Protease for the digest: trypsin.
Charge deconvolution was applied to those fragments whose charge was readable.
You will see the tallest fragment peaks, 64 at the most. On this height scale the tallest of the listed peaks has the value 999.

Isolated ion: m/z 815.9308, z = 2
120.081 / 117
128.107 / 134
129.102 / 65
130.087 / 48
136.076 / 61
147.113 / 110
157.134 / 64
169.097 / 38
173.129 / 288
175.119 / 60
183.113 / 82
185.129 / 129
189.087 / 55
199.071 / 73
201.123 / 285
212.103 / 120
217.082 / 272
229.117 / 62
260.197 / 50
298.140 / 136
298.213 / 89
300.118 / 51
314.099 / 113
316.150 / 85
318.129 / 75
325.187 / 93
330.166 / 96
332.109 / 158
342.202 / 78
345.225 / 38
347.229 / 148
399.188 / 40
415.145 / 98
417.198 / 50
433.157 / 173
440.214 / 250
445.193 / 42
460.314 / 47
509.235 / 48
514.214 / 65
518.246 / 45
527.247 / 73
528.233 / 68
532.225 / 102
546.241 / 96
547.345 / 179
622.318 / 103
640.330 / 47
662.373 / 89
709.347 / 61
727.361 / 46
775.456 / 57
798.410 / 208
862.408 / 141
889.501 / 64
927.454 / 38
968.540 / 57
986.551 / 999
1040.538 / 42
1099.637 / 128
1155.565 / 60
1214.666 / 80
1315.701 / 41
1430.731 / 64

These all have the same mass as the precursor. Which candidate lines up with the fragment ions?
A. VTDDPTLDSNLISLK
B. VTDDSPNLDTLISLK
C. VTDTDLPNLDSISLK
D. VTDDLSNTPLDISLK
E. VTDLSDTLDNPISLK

C

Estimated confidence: 99%
Peak annotations: 147.113 -> y1; 260.197 -> y2; 347.229 -> y3; 460.314 -> y4; 547.345 -> y5; 662.373 -> y6; 775.456 -> y7; 889.501 -> y8; 986.551 -> y9; 1099.637 -> y10; 1214.666 -> y11; 1315.701 -> y12; 1430.731 -> y13; 201.123 -> b2; 316.150 -> b3; 417.198 -> b4; 532.225 -> b5; 129.102 -> y1-H2O; 130.087 -> y1-NH3; 968.540 -> y9-H2O; 183.113 -> b2-H2O; 298.140 -> b3-H2O; 399.188 -> b4-H2O; 514.214 -> b5-H2O; 173.129 -> a2; 189.087 -> int. TD-CO; 199.071 -> int. TD-H2O; 212.103 -> int. PN; 217.082 -> int. TD; 229.117 -> int. DL; 300.118 -> int. TDT-H2O; 314.099 -> int. DTD-H2O; 318.129 -> int. TDT; 325.187 -> int. LPN; 330.166 -> int. TDL; 332.109 -> int. DTD; 433.157 -> int. TDTD; 440.214 -> int. DLPN; 445.193 -> int. DTDL; 527.247 -> int. PNLDS; 640.330 -> int. PNLDSI